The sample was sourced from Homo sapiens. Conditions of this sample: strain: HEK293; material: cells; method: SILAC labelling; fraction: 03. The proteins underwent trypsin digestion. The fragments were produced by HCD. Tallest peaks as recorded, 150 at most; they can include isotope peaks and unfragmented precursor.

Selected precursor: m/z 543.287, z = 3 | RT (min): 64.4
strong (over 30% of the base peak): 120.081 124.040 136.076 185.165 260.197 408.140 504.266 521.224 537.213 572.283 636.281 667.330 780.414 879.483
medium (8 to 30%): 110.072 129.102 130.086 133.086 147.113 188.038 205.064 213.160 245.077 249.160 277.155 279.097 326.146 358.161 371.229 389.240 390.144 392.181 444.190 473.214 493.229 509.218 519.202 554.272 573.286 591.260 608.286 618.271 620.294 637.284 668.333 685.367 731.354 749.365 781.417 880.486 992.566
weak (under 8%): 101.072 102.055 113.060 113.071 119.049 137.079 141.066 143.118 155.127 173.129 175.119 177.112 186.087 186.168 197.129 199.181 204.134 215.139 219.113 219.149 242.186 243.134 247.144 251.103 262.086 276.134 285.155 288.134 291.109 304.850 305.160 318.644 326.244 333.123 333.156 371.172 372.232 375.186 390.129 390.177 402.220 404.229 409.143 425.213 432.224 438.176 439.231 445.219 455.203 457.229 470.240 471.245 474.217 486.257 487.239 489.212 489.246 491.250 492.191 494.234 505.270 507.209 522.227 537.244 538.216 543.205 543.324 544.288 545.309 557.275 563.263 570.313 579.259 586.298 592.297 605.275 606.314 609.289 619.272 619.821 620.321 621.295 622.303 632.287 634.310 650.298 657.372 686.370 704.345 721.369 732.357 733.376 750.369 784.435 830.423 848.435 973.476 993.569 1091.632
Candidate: GM[Oxidation]GGAFVLVLYDELK - 70% or GM[Oxidation]GGAFVLVLYDEIK - 30%
The I/L forms fit the peaks equally well.
Precursor neutral mass: 1626.839 Da
Interpreted peaks (top candidate): 102.055 E immonium, 120.081 F immonium, 129.102 y1-H2O, 130.086 y1-NH3, 136.076 Y immonium, 137.079 Y immonium M+1, 141.066 b2-CH4SO, 147.113 y1, 185.165 int. VL-CO, 186.087 int. GGA, 186.168 int. VL-CO M+1, 205.064 b2, 213.160 int. VL, 215.139 int. EL-CO, 219.113 int. AF, 219.149 int. FV-CO, 242.186 y2-H2O, 243.134 int. EL, 245.077 int. DE, 247.144 int. FV, 249.160 int. LY-CO, 251.103 int. YD-CO, 260.197 y2, 262.086 b3, 276.134 int. GAF, 277.155 int. LY, 279.097 int. YD, 326.146 b5-CH4SO, 326.244 int. LVL, 333.123 int. M[Oxidation]GGA, 333.156 int. GGAF, 358.161 int. DEL, 371.229 y3-H2O, 372.232 y3-H2O M+1, 389.240 y3, 390.129 int. YDE-H2O, 390.144 b5, 392.181 int. LYD, 408.140 int. YDE, 409.143 int. YDE M+1, 473.214 b6-CH4SO, 474.217 b6-CH4SO M+1, 486.257 y4-H2O, 487.239 y4-NH3, 491.250 int. VLYD, 504.266 y4, 505.270 y4 M+1, 509.218 a6, 519.202 b6-H2O, 521.224 int. LYDE, 522.227 int. LYDE M+1, 537.213 b6, 538.216 b6 M+1, 572.283 b7-CH4SO, 573.286 b7-CH4SO M+1, 608.286 a7, 609.289 a7 M+1, 618.271 b7-H2O, 619.272 b7-H2O M+1, 636.281 b7, 637.284 b7 M+1, 650.298 y5-NH3, 667.330 y5, 668.333 y5 M+1, 685.367 b8-CH4SO, 686.370 b8-CH4SO M+1, 721.369 a8, 731.354 b8-H2O, 732.357 b8-H2O M+1, 749.365 b8, 750.369 b8 M+1, 780.414 y6, 781.417 y6 M+1, 784.435 b9-CH4SO, 830.423 b9-H2O, 848.435 b9, 879.483 y7, 880.486 y7 M+1, 992.566 y8, 993.569 y8 M+1, 1091.632 y9